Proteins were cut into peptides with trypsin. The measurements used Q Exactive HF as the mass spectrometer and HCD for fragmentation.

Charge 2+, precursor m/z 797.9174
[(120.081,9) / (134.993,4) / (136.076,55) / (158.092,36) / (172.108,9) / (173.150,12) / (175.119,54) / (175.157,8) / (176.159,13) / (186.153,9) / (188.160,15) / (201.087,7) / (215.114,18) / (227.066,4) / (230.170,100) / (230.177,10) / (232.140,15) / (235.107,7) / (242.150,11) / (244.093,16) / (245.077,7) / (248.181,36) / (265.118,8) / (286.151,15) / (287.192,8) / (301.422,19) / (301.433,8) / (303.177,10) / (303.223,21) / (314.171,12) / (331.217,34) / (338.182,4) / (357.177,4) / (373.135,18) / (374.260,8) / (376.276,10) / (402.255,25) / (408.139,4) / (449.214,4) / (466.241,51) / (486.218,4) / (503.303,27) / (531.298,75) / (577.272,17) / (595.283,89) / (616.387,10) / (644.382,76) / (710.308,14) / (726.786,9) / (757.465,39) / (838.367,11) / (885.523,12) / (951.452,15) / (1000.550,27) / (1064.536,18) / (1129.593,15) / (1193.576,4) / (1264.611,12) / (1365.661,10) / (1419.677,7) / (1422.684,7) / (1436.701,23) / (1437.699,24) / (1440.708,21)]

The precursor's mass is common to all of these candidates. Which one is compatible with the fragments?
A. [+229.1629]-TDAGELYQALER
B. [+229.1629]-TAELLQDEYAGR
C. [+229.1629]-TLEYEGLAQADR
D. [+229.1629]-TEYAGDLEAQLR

Answer: B
How many b and y ions does each candidate match? 3 for A, 19 for B, 3 for C and 3 for D.

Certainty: 99%
Identified fragments: {"imm. Y": 136.076, "y1-17": 158.092, "y1": 175.119, "internal-AE": 201.087, "y2-17": 215.114, "internal-DE-18": 227.066, "tag ion": 230.170, "y2": 232.140, "internal-YA": 235.107, "internal-LQ": 242.150, "internal-QD": 244.093, "internal-DE": 245.077, "y3-17": 286.151, "y3": 303.177, "a1": 303.223, "internal-AEL": 314.171, "b1": 331.217, "internal-LQD": 357.177, "internal-QDE": 373.135, "a2": 374.260, "b2": 402.255, "internal-DEY": 408.139, "y4-17": 449.214, "y4": 466.241, "internal-LQDE": 486.218, "a3": 503.303, "b3": 531.298, "y5-18": 577.272, "y5": 595.283, "a4": 616.387, "b4": 644.382, "y6": 710.308, "b5": 757.465, "y7": 838.367, "b6": 885.523, "y8": 951.452, "b7": 1000.550, "y9": 1064.536, "b8": 1129.593, "y10": 1193.576, "y11": 1264.611}